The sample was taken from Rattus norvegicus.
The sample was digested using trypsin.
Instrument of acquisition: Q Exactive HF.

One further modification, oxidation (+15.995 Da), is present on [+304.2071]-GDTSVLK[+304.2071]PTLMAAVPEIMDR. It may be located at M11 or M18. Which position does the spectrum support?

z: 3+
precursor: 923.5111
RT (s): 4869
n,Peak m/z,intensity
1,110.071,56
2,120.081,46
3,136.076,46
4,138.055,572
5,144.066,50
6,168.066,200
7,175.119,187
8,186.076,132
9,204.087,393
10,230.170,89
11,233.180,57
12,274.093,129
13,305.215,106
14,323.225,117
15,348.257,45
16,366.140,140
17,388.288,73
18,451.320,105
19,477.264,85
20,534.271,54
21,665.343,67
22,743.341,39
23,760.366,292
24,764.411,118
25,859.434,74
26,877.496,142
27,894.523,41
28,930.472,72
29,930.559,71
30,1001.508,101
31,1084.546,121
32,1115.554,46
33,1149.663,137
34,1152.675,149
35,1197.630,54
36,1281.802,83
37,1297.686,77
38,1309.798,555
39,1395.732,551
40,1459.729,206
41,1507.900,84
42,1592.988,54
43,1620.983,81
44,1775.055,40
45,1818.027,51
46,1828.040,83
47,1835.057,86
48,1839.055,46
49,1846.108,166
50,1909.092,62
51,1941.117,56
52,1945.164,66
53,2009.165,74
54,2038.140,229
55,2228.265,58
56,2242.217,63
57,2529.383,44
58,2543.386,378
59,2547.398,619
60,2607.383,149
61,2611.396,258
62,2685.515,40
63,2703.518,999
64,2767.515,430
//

y6 at 760.366, y9 at 1001.508 and b14 at 2009.165 can be matched with the modification on M11, but not with it on M18. The residue carrying it is M11: [+304.2071]-GDTSVLK[+304.2071]PTLM[+15.9949]AAVPEIMDR.

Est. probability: 0.99
Assigned peaks: {"175.119": "y1", "305.215": "whole tag", "477.264": "b2", "534.271": "y4", "665.343": "b4", "743.341": "y6-NH3", "760.366": "y6", "764.411": "b5", "859.434": "y7", "877.496": "b6", "930.472": "y8", "1001.508": "y9", "1084.546": "y10-CH4SO", "1197.630": "y11-CH4SO", "1281.802": "a7", "1309.798": "b7", "1395.732": "y13-CH4SO", "1459.729": "y13", "1507.900": "b9", "1592.988": "a10", "1620.983": "b10", "1775.055": "b12-CH4SO", "1828.040": "y14-CH4SO", "1839.055": "b12", "1941.117": "y15-CH4SO", "1945.164": "b14-CH4SO", "2009.165": "b14", "2228.265": "y18-CH4SO"}